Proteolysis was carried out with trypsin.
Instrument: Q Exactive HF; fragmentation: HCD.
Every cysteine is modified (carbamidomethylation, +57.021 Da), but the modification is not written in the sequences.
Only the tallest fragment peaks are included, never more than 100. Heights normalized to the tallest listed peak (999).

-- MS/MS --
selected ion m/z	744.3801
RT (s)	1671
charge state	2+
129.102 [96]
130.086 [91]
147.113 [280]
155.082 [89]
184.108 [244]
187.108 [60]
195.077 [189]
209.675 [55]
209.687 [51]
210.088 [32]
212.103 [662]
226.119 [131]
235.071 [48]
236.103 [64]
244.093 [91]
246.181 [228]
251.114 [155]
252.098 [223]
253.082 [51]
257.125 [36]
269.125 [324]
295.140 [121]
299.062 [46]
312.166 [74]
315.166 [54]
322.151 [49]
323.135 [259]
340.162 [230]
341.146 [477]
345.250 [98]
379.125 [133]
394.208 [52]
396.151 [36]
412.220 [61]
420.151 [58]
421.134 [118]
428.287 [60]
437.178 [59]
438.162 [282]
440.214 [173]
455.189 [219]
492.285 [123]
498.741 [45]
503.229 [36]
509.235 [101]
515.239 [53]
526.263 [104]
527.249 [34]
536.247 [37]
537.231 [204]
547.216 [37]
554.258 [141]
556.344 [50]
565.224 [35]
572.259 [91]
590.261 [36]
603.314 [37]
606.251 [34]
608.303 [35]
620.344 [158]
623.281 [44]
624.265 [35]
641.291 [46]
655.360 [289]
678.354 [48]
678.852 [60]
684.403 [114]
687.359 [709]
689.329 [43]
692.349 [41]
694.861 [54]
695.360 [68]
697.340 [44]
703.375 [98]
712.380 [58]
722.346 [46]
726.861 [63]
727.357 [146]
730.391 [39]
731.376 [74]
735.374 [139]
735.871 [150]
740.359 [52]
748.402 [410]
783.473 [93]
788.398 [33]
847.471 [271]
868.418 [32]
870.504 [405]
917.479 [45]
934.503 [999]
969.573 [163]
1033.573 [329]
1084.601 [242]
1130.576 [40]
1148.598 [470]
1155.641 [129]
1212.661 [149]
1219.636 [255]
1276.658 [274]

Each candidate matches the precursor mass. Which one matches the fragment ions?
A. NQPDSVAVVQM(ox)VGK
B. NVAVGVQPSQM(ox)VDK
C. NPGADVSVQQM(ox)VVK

NPGADVSVQQM(ox)VVK (C). In terms of matched b and y ions, the counts are 8 for A, 2 for B and 21 for C.

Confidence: firm, 99%
Interpreted peaks:
| m/z | ion |
|---|---|
| 934.503 | y8+ |
| 687.359 | y13++ |
| 212.103 | b2+ |
| 341.146 | internal PGAD |
| 1148.598 | y10+ |
| 748.402 | y6+ |
| 870.504 | y8-CH4SO+ |
| 1033.573 | y9+ |
| 269.125 | b3+ |
| 655.360 | y13-CH4SO++ |
| 438.162 | b5-NH3+ |
| 147.113 | y1+ |
| 1276.658 | y12+ |
| 847.471 | y7+ |
| 323.135 | b4-NH3+ |
| 1219.636 | y11+ |
| 184.108 | a2+ |
| 1084.601 | y10-CH4SO+ |
| 340.162 | b4+ |
| 246.181 | y2+ |
| 252.098 | b3-NH3+ |
| 455.189 | b5+ |
| 537.231 | b6-NH3+ |
| 195.077 | b2-NH3+ |
| 440.214 | internal PGADV |
| 969.573 | y9-CH4SO+ |
| 620.344 | y5+ |
| 251.114 | b3-H2O+ |
| 735.871 | precursor-NH3++ |
| 1212.661 | y12-CH4SO+ |
| 554.258 | b6+ |
| 735.374 | precursor-H2O++ |
| 226.119 | internal PGA |
| 1155.641 | y11-CH4SO+ |
| 492.285 | y4+ |
| 684.403 | y6-CH4SO+ |
| 526.263 | a6+ |
| 345.250 | y3+ |
| 129.102 | y1-H2O+ |
| 783.473 | y7-CH4SO+ |
| 244.093 | internal GAD |
| 130.086 | y1-NH3+ |
| 155.082 | internal PG |
| 731.376 | y6-NH3+ |
| 312.166 | a4+ |
| 428.287 | y4-CH4SO+ |
| 187.108 | internal VS |
| 678.852 | y13-NH3++ |
| 437.178 | b5-H2O+ |
| 712.380 | precursor-CH4SO++ |
| 315.166 | internal SVQ |
| 740.359 | b8+ |
| 556.344 | y5-CH4SO+ |
| 322.151 | b4-H2O+ |
| 678.354 | y13-H2O++ |
| 722.346 | b8-H2O+ |
| 641.291 | b7+ |
| 917.479 | y8-NH3+ |
| 623.281 | b7-H2O+ |
| 536.247 | b6-H2O+ |
| 603.314 | y5-NH3+ |
| 257.125 | internal QQ |
| 503.229 | internal VQQM(ox) |
| 624.265 | b7-NH3+ |
| 527.249 | internal PGADVS |
| 868.418 | b9+ |